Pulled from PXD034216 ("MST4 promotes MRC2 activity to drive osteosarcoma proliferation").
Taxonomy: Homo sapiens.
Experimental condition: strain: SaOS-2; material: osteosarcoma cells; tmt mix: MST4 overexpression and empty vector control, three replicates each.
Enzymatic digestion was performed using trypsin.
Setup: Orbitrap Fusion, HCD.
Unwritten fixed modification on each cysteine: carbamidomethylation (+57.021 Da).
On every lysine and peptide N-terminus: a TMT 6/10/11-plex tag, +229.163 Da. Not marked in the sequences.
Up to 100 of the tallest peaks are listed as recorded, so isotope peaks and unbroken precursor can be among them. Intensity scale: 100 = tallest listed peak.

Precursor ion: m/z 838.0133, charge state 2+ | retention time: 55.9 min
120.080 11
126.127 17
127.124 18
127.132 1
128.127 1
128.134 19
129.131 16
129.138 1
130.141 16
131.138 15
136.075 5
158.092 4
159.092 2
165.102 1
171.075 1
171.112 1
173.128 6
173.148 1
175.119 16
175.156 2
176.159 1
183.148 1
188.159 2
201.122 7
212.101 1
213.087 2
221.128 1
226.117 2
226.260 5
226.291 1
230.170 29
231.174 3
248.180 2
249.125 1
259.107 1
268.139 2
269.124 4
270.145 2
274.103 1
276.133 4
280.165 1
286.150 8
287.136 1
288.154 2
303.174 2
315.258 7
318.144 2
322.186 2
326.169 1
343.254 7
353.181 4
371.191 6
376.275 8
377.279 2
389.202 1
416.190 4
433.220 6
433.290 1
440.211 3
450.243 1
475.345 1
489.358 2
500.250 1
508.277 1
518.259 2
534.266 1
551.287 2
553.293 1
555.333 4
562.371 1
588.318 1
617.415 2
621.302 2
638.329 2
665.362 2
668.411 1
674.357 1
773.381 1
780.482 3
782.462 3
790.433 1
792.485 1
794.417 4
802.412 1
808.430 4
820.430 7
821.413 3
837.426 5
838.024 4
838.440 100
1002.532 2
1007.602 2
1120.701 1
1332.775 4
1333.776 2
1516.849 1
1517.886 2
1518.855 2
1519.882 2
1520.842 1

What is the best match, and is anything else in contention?
LPDINIYQLK [very strong]

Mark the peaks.
126.127 tag reporter, 127.124 tag reporter, 127.132 tag reporter, 128.127 tag reporter, 128.134 tag reporter, 129.131 tag reporter, 129.138 tag reporter, 130.141 tag reporter, 131.138 tag reporter, 136.075 immonium Y, 230.170 cleaved tag, 231.174 cleaved tag 13C, 315.258 a(1), 343.254 b(1), 376.275 y(1), 377.279 y(1) 13C, 489.358 y(2), 555.333 b(3), 617.415 y(3), 668.411 b(4), 780.482 y(4), 782.462 b(5), 1007.602 y(6), 1120.701 y(7), 1332.775 y(9), 1333.776 y(9) 13C

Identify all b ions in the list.
b1, b3, b4 and b5.